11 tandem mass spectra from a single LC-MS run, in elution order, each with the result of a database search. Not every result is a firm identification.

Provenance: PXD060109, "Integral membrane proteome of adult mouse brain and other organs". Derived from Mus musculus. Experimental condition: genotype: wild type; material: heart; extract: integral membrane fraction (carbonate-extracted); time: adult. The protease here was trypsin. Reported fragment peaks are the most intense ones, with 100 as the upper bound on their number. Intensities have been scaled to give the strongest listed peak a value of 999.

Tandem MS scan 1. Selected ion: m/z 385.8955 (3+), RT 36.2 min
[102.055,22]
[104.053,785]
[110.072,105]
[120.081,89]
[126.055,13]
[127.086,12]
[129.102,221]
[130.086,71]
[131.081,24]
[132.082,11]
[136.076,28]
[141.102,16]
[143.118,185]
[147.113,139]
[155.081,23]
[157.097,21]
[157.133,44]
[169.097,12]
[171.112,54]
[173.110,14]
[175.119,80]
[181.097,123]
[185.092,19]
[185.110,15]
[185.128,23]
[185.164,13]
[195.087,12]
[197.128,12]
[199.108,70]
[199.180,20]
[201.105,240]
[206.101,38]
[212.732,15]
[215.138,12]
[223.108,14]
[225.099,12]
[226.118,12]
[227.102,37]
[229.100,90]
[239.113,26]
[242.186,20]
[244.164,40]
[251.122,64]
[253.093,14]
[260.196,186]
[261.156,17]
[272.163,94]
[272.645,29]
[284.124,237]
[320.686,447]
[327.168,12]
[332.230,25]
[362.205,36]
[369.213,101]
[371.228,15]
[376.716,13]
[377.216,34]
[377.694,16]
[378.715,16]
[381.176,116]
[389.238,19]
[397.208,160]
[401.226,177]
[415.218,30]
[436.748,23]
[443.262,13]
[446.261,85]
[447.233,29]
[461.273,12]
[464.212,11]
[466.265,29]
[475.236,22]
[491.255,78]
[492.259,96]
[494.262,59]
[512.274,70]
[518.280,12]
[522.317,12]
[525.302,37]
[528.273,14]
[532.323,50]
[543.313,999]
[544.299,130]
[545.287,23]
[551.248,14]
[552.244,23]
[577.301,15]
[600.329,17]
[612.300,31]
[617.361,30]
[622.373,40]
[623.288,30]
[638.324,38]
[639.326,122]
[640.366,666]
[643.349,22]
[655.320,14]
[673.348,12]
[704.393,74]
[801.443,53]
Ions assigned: 102.055 -> Imm-E; 129.102 -> y1-18; 130.086 -> y1-17; 143.118 -> a2; 147.113 -> y1; 171.112 -> b2; 272.163 -> y4-17^2; 332.230 -> y2; 369.213 -> int(IAPS); 401.226 -> y7^2; 436.748 -> y8^2; 443.262 -> y3-18; 461.273 -> y3; 543.313 -> y4-17; 600.329 -> y5-17; 617.361 -> y5; 704.393 -> y6; 801.443 -> y7
Proposed peptide: AVIAPSGVEK[Carbamidomethyl]K (confidence 75%)
Precursor neutral mass: 1154.665 Da

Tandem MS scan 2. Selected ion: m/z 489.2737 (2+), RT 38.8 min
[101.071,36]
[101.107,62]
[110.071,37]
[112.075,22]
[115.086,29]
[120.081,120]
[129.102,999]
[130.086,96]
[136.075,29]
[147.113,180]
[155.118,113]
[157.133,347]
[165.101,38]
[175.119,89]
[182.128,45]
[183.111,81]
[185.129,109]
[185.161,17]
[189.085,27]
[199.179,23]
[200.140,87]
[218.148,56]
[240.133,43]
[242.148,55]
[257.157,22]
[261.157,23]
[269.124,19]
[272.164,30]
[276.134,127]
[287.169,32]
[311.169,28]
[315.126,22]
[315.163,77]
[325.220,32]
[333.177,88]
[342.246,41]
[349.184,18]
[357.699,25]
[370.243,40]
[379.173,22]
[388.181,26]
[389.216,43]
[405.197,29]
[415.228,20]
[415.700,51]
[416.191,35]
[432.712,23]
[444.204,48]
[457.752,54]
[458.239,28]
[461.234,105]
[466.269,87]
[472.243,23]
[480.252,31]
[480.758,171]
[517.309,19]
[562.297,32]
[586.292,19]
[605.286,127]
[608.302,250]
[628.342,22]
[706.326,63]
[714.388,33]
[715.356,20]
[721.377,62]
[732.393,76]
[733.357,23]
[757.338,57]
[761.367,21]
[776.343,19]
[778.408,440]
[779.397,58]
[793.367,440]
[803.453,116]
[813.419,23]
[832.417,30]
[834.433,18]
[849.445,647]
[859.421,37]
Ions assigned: 101.071 -> Imm-Q; 101.107 -> a1; 120.081 -> Imm-F; 129.102 -> y1-18; 130.086 -> y1-17; 147.113 -> y1; 182.128 -> b2-18; 183.111 -> b2-17; 200.140 -> b2; 218.148 -> y2; 240.133 -> b3-17; 242.148 -> int(AGI); 257.157 -> b3; 261.157 -> int(IF); 276.134 -> int(FQ); 315.126 -> int(QS[Formyl]A); 315.163 -> y3-18; 333.177 -> y3; 342.246 -> a4; 370.243 -> b4; 389.216 -> int(IFQ); 444.204 -> y4-17; 461.234 -> y4; 480.758 -> prec-17^2; 517.309 -> b5; 608.302 -> y5; 628.342 -> b6-17; 721.377 -> y6; 778.408 -> y7; 813.419 -> b8-18; 832.417 -> y8-17; 849.445 -> y8
Proposed peptide: KAGIFQS[Formyl]AK (confidence 85%)
Mods: formylation on S7; Chemical formula: C44H72N12O13; Calculated mass: 976.5342 Da; Intensity explained: 61%; Precursor neutral mass: 976.533 Da; Residues the ladder does not order: none

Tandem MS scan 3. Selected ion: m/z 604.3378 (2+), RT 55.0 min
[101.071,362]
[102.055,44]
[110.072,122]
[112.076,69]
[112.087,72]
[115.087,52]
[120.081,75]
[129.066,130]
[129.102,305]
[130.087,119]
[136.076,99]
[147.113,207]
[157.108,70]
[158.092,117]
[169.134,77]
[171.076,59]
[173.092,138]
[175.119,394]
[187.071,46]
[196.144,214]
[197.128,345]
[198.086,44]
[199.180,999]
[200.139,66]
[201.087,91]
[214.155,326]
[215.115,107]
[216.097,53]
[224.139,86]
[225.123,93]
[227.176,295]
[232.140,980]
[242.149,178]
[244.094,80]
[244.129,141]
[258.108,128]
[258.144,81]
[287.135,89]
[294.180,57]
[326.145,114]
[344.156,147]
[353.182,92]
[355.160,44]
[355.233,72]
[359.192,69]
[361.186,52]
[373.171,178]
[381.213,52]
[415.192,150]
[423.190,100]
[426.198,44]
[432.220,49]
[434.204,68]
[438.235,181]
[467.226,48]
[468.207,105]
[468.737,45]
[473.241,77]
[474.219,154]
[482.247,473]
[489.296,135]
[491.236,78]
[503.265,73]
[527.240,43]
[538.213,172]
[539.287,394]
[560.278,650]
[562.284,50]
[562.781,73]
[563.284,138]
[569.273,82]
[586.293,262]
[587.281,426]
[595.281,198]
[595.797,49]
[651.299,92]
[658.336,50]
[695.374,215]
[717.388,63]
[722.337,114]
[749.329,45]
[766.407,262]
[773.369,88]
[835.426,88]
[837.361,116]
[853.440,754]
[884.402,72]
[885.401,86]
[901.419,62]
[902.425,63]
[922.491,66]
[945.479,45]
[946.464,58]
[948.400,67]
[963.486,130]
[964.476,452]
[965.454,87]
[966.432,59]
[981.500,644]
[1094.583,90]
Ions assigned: 101.071 -> Imm-Q; 120.081 -> Imm-F; 129.102 -> y1-18; 130.087 -> y1-17; 147.113 -> y1; 199.180 -> a2; 227.176 -> b2; 287.135 -> int(QSA); 294.180 -> y2; 355.233 -> b3; 381.213 -> y3; 438.235 -> y4; 482.247 -> y9-18^2; 539.287 -> y5; 695.374 -> y6; 766.407 -> y7; 835.426 -> y8-18; 853.440 -> y8; 963.486 -> y9-18; 964.476 -> y9-17; 981.500 -> y9; 1094.583 -> y10
Proposed peptide: IIQSAK[Formyl]TGSFK (confidence 90%)
Mods: formylation on K6; Chemical formula: C54H90N14O17; Calculated mass: 1206.6608 Da; Intensity explained: 39%; Precursor neutral mass: 1206.661 Da; Residues the ladder does not order: none

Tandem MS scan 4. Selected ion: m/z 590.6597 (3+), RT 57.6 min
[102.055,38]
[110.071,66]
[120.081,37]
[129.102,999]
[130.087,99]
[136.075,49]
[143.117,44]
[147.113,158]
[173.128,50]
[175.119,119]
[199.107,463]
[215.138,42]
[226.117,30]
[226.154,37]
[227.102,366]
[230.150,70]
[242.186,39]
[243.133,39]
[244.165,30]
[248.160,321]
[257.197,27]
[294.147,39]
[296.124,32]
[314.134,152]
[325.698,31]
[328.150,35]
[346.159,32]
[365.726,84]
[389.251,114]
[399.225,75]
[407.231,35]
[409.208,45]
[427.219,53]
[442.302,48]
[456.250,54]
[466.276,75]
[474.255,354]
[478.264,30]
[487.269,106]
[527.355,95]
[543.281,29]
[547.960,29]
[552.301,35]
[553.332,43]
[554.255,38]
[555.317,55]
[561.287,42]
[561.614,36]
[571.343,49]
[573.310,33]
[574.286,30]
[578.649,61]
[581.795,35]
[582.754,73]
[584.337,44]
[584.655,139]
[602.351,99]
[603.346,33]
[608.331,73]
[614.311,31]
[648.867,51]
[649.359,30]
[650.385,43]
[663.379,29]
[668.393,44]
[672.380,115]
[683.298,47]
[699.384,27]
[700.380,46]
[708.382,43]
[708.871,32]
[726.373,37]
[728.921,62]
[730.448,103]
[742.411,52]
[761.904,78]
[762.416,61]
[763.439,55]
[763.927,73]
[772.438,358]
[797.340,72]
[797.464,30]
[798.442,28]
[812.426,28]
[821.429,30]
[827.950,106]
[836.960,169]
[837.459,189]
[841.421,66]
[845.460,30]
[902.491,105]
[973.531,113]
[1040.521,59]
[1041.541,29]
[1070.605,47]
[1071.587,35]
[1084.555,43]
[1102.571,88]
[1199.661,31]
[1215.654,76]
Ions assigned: 102.055 -> Imm-E; 110.071 -> Imm-H; 129.102 -> y1-18; 130.087 -> y1-17; 143.117 -> a2; 147.113 -> y1; 226.154 -> y2-18; 244.165 -> y2; 325.698 -> b6-18^2; 399.225 -> b7^2; 456.250 -> b4; 478.264 -> y8-18^2; 487.269 -> y8^2; 543.281 -> y9-17^2; 555.317 -> b5; 584.655 -> prec-18^3; 608.331 -> y10^2; 648.867 -> y11-18^2; 649.359 -> y11-17^2; 797.464 -> b7; 812.426 -> b14^2; 902.491 -> y7; 973.531 -> y8; 1084.555 -> y9-18; 1102.571 -> y9; 1215.654 -> y10
Proposed peptide: GLERVLEAQHHLE[Methyl]PK (confidence 70%)
Precursor neutral mass: 1768.957 Da

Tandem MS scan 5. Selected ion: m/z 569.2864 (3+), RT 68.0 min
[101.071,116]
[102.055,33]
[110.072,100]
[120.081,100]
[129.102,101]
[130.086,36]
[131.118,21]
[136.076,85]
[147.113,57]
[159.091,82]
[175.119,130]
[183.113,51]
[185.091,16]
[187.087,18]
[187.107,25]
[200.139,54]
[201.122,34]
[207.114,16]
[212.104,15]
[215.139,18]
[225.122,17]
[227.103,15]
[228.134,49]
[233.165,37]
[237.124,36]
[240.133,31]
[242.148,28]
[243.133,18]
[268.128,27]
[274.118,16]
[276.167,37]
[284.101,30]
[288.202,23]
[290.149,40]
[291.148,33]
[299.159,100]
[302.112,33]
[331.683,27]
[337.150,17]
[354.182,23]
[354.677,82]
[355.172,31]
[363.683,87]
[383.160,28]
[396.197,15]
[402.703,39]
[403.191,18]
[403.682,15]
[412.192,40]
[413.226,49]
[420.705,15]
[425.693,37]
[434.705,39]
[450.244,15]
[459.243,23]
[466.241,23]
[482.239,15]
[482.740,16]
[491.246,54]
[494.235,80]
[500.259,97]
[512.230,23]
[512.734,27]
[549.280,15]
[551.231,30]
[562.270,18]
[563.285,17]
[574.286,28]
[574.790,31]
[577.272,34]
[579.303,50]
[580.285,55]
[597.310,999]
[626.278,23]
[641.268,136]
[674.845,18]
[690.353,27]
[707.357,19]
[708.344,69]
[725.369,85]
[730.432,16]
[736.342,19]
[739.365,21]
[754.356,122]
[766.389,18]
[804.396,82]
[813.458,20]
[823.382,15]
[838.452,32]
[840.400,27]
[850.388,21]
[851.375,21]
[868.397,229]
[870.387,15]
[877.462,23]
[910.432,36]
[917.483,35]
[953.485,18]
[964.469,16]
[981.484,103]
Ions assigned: 101.071 -> Imm-Q; 110.072 -> Imm-H; 175.119 -> y1; 185.091 -> int(PS); 200.139 -> int(IN-28); 207.114 -> y3^2; 215.139 -> a2; 225.122 -> b2-18; 228.134 -> int(IN); 242.148 -> int(LQ); 243.133 -> b2; 276.167 -> y2; 299.159 -> y5^2; 354.182 -> y6-18^2; 354.677 -> y6-17^2; 396.197 -> y3-17; 413.226 -> y3; 425.693 -> b7-18^2; 434.705 -> b7^2; 466.241 -> a4; 491.246 -> b8^2; 494.235 -> b4; 500.259 -> y4; 512.230 -> int(NHM[Oxidation]I); 563.285 -> prec-18^3; 577.272 -> b5-64; 579.303 -> y5-18; 580.285 -> y5-17; 597.310 -> y5; 641.268 -> b5; 690.353 -> b6-64; 707.357 -> y6-18; 708.344 -> y6-17; 725.369 -> y6; 736.342 -> b6-18; 754.356 -> b6; 804.396 -> b7-64; 838.452 -> y7; 840.400 -> a7; 850.388 -> b7-18; 851.375 -> b7-17; 868.397 -> b7; 917.483 -> b8-64; 953.485 -> a8; 981.484 -> b8
Proposed peptide: [Formyl]-LTNHM[Oxidation]INLQPSHTR (confidence 75%); or LT[Formyl]NHM[Oxidation]INLQPSHTR (confidence 10%)
Too few site-determining ions to place the modification firmly.
Precursor neutral mass: 1704.837 Da

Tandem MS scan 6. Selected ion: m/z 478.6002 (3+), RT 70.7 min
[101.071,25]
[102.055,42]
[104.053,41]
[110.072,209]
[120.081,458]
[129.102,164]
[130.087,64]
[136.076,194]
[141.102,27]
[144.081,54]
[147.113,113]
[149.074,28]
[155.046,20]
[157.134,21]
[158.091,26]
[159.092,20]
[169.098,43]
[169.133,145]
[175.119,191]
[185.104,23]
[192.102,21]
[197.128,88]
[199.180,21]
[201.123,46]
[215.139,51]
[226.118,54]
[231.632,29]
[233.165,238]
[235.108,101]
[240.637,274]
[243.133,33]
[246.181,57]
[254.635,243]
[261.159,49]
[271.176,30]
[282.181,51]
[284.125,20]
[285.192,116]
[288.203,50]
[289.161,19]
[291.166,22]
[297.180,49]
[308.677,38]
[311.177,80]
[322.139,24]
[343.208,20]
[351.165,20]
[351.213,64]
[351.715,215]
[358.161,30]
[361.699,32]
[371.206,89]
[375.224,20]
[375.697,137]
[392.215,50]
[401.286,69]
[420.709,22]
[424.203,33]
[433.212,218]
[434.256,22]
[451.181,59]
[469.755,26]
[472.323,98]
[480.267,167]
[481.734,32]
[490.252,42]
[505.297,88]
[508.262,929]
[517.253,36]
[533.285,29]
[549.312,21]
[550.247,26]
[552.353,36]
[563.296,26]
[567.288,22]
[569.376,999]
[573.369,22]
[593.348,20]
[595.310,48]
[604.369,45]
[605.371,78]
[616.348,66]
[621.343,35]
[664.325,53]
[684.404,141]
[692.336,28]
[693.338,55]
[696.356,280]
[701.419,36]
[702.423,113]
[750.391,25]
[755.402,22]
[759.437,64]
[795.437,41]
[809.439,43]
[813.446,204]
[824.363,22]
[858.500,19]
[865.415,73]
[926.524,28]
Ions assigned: 102.055 -> Imm-E; 110.072 -> Imm-H; 141.102 -> int(PA-28); 158.091 -> y1-17; 169.098 -> int(PA); 175.119 -> y1; 185.104 -> b1; 215.139 -> int(IE-28); 243.133 -> int(IE); 254.635 -> b4^2; 271.176 -> y2-17; 282.181 -> int(PAL); 284.125 -> int(DPA); 285.192 -> y5^2; 288.203 -> y2; 311.177 -> b5^2; 343.208 -> a3; 358.161 -> int(IED); 371.206 -> b3; 375.697 -> b6^2; 401.286 -> y3; 424.203 -> b7-18^2; 433.212 -> b7^2; 472.323 -> y4; 480.267 -> a4; 481.734 -> b8^2; 490.252 -> b4-18; 508.262 -> b4; 517.253 -> b9^2; 552.353 -> y5-17; 569.376 -> y5; 593.348 -> a5; 616.348 -> y11-18^2; 621.343 -> b5; 684.404 -> y6; 750.391 -> b6; 795.437 -> y7-18; 813.446 -> y7; 865.415 -> b7; 926.524 -> y8
Proposed peptide: [Formyl]-RVSHIEDPALIR (confidence 75%); or RVS[Formyl]HIEDPALIR (confidence 10%)
Too few site-determining ions to place the modification firmly.
Precursor neutral mass: 1432.779 Da

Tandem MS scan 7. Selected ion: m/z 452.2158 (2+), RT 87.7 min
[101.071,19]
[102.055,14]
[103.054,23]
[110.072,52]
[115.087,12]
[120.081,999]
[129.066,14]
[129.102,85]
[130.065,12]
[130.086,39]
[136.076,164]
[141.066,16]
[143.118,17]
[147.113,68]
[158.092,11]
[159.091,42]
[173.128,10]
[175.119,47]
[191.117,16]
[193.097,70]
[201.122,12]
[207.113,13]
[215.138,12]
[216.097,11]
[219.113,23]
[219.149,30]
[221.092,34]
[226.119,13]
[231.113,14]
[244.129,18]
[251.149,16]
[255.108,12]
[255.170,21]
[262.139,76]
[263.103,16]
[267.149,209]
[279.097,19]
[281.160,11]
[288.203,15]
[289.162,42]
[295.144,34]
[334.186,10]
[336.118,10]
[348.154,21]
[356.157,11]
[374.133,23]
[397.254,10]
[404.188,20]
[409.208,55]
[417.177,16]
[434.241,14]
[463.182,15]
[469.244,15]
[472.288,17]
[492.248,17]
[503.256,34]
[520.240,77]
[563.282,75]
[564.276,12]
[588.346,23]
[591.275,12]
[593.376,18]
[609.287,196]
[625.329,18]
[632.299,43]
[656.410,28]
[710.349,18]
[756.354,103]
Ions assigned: 120.081 -> Imm-F; 129.102 -> y1-18; 130.086 -> y1-17; 147.113 -> y1; 191.117 -> int(FA-28); 219.113 -> int(FA); 244.129 -> y2-18; 262.139 -> y2; 263.103 -> int(FD); 267.149 -> a2; 295.144 -> b2; 348.154 -> int(FAT[Formyl]); 409.208 -> y3; 463.182 -> int(AT[Formyl]FD); 520.240 -> y4-18; 591.275 -> y5-18; 609.287 -> y5; 756.354 -> y6
Proposed peptide: FFAT[Formyl]FDK (confidence 90%)
Mods: formylation on T4; Chemical formula: C45H58N8O12; Calculated mass: 902.4174 Da; Intensity explained: 63%; Precursor neutral mass: 902.417 Da; Residues the ladder does not order: A3-T4

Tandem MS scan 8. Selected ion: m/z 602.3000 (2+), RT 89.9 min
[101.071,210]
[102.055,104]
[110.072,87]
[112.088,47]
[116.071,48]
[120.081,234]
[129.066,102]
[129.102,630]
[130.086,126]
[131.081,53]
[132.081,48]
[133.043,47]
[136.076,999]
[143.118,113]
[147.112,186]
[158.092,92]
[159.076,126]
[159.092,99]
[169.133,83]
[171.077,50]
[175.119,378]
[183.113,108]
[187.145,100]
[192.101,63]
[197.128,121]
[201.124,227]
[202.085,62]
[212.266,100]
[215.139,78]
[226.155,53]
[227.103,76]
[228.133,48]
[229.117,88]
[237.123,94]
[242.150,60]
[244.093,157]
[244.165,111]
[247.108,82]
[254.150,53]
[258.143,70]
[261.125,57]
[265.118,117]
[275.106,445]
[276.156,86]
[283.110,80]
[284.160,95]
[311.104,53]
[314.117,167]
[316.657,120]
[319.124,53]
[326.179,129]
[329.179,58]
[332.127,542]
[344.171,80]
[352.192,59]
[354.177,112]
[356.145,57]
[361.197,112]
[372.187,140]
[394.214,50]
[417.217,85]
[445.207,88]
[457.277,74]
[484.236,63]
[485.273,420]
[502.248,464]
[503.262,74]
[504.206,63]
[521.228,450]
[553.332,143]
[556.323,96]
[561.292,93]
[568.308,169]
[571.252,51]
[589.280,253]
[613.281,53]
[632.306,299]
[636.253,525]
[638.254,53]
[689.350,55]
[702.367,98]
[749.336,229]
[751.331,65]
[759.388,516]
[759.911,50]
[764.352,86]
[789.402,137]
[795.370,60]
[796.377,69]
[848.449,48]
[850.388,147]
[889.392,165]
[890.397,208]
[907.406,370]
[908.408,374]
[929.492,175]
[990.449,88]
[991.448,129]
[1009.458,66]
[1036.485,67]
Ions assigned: 102.055 -> Imm-E; 129.102 -> y1-18; 130.086 -> y1-17; 147.112 -> y1; 228.133 -> int(GLG); 247.108 -> a2; 258.143 -> y2-18; 275.106 -> b2; 276.156 -> y2; 314.117 -> b3-18; 332.127 -> b3; 356.145 -> int(PEE); 417.217 -> a4; 445.207 -> b4; 484.236 -> y4-18; 502.248 -> y4; 589.280 -> y5; 702.367 -> y6; 759.388 -> y7; 929.492 -> y9
Proposed peptide: [Formyl]-VM[Oxidation]GLGLSPEEK (confidence 90%)
Mods: formylation on the N-terminus and oxidation on M2; Chemical formula: C51H86N12O19S; Calculated mass: 1202.5853 Da; Intensity explained: 29%; Precursor neutral mass: 1202.585 Da; Residues the ladder does not order: V1-M2, P8-E9

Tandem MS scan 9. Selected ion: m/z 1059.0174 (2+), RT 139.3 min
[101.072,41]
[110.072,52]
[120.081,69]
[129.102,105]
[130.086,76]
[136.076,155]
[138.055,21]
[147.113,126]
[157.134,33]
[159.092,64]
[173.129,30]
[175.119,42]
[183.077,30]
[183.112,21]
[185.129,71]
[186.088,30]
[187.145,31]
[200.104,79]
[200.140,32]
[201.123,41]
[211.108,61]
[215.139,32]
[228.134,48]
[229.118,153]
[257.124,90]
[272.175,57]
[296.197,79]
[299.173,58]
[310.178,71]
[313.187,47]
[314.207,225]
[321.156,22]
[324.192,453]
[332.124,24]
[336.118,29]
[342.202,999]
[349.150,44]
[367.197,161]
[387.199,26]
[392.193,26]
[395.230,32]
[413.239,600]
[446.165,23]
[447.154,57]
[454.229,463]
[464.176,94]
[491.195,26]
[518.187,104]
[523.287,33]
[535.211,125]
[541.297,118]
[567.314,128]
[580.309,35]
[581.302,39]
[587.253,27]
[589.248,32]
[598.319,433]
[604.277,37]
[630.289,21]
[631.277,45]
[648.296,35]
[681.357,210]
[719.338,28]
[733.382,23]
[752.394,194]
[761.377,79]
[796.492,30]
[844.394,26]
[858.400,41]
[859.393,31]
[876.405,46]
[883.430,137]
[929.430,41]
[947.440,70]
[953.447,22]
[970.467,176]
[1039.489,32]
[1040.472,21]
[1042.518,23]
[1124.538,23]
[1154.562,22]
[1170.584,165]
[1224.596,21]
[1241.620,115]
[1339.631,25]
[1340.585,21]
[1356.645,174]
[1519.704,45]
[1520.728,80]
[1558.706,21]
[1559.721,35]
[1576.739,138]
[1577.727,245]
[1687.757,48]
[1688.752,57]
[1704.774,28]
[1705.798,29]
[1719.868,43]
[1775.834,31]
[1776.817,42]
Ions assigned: 101.072 -> Imm-Q; 129.102 -> y1-18; 130.086 -> y1-17; 136.076 -> Imm-Y; 147.113 -> y1; 157.134 -> int(IA-28); 185.129 -> int(IA); 186.088 -> int(QG); 200.104 -> int(AQ); 200.140 -> int(NI-28); 201.123 -> a2; 211.108 -> b2-18; 228.134 -> int(NI); 229.118 -> b2; 257.124 -> int(AQG); 299.173 -> int(ANI); 310.178 -> y2; 313.187 -> int(IAQ); 314.207 -> a3; 324.192 -> b3-18; 336.118 -> int(GYD); 342.202 -> b3; 349.150 -> int(QGY); 367.197 -> y3; 395.230 -> b4-18; 413.239 -> b4; 454.229 -> y4; 464.176 -> int(QGYD); 523.287 -> b5-18; 541.297 -> b5; 567.314 -> y5; 580.309 -> b6-18; 598.319 -> b6; 681.357 -> y6; 752.394 -> y7; 761.377 -> b7; 858.400 -> b8-18; 876.405 -> b8; 883.430 -> y8; 929.430 -> b9-18; 947.440 -> b9; 953.447 -> y9-17; 970.467 -> y9; 1039.489 -> y10-18; 1040.472 -> y10-17; 1042.518 -> b10-18; 1170.584 -> y11; 1224.596 -> y12-17; 1241.620 -> y12; 1339.631 -> y13-17; 1356.645 -> y13; 1519.704 -> y14; 1558.706 -> y15-18; 1559.721 -> y15-18 M+1; 1576.739 -> y15; 1687.757 -> y16-17; 1688.752 -> y16-17 M+1; 1704.774 -> y16; 1775.834 -> y17
Proposed peptide: VT[Formyl]IAQGYDALSSMANISGYK (confidence 45%); or [Formyl]-VTIAQGYDALSSMANISGYK (confidence 40%)
Too few site-determining ions to place the modification firmly.
Precursor neutral mass: 2116.020 Da

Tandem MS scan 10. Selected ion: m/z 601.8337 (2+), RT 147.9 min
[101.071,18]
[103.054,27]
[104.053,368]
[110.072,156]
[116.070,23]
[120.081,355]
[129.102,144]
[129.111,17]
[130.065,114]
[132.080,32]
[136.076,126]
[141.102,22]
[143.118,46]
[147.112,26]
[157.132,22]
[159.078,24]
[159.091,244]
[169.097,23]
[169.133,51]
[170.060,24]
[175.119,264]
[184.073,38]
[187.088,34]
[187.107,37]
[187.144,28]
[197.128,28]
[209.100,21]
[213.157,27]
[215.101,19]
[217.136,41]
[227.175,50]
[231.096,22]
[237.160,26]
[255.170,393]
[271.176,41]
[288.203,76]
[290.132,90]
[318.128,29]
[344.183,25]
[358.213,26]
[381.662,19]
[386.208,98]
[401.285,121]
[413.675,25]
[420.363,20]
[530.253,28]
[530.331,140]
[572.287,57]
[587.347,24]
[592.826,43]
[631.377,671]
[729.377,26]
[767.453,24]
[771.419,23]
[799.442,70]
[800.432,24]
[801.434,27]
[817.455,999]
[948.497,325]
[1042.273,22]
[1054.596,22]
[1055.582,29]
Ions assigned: 104.053 -> Imm-M; 159.091 -> Imm-W; 175.119 -> y1; 227.175 -> a2; 231.096 -> int(TE); 237.160 -> b2-18; 255.170 -> b2; 271.176 -> y2-17; 288.203 -> y2; 290.132 -> int(MW-28); 318.128 -> int(MW); 344.183 -> int(TEL); 358.213 -> a3; 386.208 -> b3; 401.285 -> y3; 530.331 -> y4; 572.287 -> b4; 592.826 -> prec-18^2; 631.377 -> y5; 799.442 -> y6-18; 800.432 -> y6-17; 817.455 -> y6; 948.497 -> y7
Proposed peptide: [Formyl]-ILMWTELIR (confidence 85%)
Mods: formylation on the N-terminus; Chemical formula: C56H91N13O14S; Calculated mass: 1201.6529 Da; Intensity explained: 70%; Precursor neutral mass: 1201.653 Da; Residues the ladder does not order: I1-L2

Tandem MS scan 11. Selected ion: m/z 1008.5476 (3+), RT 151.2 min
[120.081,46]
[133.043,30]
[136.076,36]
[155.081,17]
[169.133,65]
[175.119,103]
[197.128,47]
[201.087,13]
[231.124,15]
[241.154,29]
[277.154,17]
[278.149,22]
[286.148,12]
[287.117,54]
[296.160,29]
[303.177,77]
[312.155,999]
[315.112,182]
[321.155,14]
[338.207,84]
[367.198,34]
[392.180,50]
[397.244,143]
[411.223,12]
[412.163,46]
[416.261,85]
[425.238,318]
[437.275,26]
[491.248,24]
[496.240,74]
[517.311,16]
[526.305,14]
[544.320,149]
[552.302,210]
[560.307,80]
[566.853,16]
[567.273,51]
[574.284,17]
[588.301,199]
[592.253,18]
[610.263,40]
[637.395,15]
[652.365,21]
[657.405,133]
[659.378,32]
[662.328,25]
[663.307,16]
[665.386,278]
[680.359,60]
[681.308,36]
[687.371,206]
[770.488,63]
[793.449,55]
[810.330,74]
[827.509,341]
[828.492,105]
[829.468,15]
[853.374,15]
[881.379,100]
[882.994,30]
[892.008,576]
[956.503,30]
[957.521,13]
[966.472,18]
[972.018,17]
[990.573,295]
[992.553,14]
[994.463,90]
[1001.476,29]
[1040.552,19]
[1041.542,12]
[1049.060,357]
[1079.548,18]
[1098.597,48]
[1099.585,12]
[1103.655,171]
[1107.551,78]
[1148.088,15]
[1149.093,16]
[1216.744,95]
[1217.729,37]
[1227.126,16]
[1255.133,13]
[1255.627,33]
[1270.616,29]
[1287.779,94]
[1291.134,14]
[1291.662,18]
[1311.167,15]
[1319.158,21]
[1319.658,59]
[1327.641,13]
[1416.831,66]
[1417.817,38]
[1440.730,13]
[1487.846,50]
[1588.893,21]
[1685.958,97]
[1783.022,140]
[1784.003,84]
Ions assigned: 133.043 -> Imm-C(cam); 136.076 -> Imm-Y; 155.081 -> int(PG); 169.133 -> int(VP-28); 175.119 -> y1; 197.128 -> int(VP); 201.087 -> int(AE); 241.154 -> b2; 277.154 -> int(IY); 278.149 -> int(PPT-18); 286.148 -> y2-17; 296.160 -> int(PPT); 303.177 -> y2; 312.155 -> int(PVD); 315.112 -> int(PGC[Carbamidomethyl]); 338.207 -> b3; 367.198 -> int(PPTA); 392.180 -> int(DIY); 411.223 -> int(VPVD); 412.163 -> int(PGC[Carbamidomethyl]P); 416.261 -> y3; 425.238 -> int(PVDI); 437.275 -> b4; 491.248 -> int(VDIY); 496.240 -> int(PPTAE); 526.305 -> y4-18; 544.320 -> y4; 552.302 -> b5; 567.273 -> int(PPTAEA); 588.301 -> int(PVDIY); 610.263 -> int(PGC[Carbamidomethyl]PPT); 637.395 -> a6; 657.405 -> y5; 665.386 -> b6; 687.371 -> int(PVDIYV); 770.488 -> y6; 827.509 -> y7; 892.008 -> y16^2; 972.018 -> y17^2; 990.573 -> y8; 1040.552 -> y19-17^2; 1049.060 -> y19^2; 1098.597 -> y20^2; 1103.655 -> y9; 1216.744 -> y10; 1287.779 -> y11; 1416.831 -> y12; 1487.846 -> y13; 1588.893 -> y14; 1685.958 -> y15; 1783.022 -> y16
Proposed peptide: [Formyl]-IVPVDIYVPGC[Carbamidomethyl]PPTAEALLYGILQLQR (confidence 90%)
Mods: formylation on the N-terminus and carbamidomethylation on C11; Chemical formula: C140H223N33O39S; Calculated mass: 3022.6202 Da; Intensity explained: 78%; Precursor neutral mass: 3022.621 Da; Residues the ladder does not order: I1-V2, P9-G10